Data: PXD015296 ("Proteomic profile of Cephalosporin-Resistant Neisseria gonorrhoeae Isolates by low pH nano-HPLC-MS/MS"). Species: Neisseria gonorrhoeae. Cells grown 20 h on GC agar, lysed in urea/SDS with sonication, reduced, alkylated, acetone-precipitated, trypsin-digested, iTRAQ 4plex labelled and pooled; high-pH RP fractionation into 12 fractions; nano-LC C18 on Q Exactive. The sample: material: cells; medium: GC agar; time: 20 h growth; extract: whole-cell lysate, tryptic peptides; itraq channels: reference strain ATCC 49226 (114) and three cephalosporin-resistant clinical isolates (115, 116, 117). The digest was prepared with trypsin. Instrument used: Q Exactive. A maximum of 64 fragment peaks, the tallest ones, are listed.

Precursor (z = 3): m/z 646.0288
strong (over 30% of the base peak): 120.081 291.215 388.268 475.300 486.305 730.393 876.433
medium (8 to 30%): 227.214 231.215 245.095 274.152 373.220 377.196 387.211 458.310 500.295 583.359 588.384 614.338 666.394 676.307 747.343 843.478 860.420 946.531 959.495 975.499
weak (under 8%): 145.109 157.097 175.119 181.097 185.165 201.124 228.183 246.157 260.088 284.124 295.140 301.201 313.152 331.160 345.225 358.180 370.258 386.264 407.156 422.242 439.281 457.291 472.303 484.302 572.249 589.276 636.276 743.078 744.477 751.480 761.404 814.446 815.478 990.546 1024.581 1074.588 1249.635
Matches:
- [iTRAQ4plex]-EVLPM[Oxidation]LFSDGVISPK[iTRAQ4plex]	near certain, 99%
Mods: an iTRAQ 4-plex tag on the N-terminus, oxidation on M5 and an iTRAQ 4-plex tag on K15
Calculated mass: 1935.0631 Da
Residues the ladder does not order: S8-D9
Peak assignments:
120.081  F immonium
145.109  intact tag
157.097  int. GV
201.124  int. IS
245.095  int. PM[Oxidation]
246.157  a1
260.088  int. SDG
274.152  b1
291.215  y1
345.225  a2
358.180  int. LPM[Oxidation]
370.258  y2-H2O
373.220  b2
388.268  y2
407.156  int. FSDG
457.291  y3-H2O
458.310  a3
475.300  y3
486.305  b3
583.359  b4
588.384  y4
666.394  b5-CH4SO
730.393  b5
744.477  y6
815.478  a6
843.478  b6
946.531  y8
990.546  b7
1249.635  b10
Probable co-eluting peptide: [iTRAQ4plex]-AGNLNFDVVIASPDAMR (3+), giving y1 175.119, y3 377.196, b3 387.211, b4 500.295, y5 589.276, b5 614.338, y6 676.307, y7 747.343, b6 761.404, b7 876.433, y9 959.495, b8 975.499